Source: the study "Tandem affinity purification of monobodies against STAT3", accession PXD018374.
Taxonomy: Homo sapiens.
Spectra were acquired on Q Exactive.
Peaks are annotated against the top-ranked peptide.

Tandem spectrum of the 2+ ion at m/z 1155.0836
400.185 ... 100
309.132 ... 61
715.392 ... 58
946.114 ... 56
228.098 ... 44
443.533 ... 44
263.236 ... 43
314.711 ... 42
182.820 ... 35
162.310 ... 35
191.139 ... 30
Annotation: no assignments
Putative peptide: unknown